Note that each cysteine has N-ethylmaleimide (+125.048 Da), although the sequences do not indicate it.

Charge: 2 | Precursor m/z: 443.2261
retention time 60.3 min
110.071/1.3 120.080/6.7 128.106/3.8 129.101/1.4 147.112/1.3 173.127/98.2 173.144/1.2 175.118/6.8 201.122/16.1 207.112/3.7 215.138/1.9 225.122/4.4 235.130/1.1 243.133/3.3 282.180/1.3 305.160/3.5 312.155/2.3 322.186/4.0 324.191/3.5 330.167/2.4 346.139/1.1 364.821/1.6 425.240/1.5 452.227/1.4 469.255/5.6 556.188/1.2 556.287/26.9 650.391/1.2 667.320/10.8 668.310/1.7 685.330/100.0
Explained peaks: 685.33 (y(5)), 173.13 (a(2)), 556.29 (y(4)), 201.12 (b(2)), 667.32 (y(5)-H2O), 175.12 (y(1)), 120.08 (imm F), 469.26 (y(3)), 225.12 (IE-H2O internal), 322.19 (y(2)), 305.16 (y(2)-NH3), 243.13 (IE internal), 330.17 (b(3)), 312.16 (b(3)-H2O), 215.14 (IE-CO internal), 452.23 (y(3)-NH3)
Top hit: SIESFFR
Probability: 0.99
Calculated mass: 884.4392 Da
Cleavages seen: 5 of 6
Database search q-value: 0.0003
Order taken from the database: S1-I2

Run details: Species in the dataset: Yarrowia lipolytica and Rhodotorula toruloides. Experimental condition: strain: IFO0880; material: cells; method: label-free data-dependent acquisition, Orbitrap Fusion Lumos. The peptides result from digestion with trypsin. Method used for fragmentation: HCD.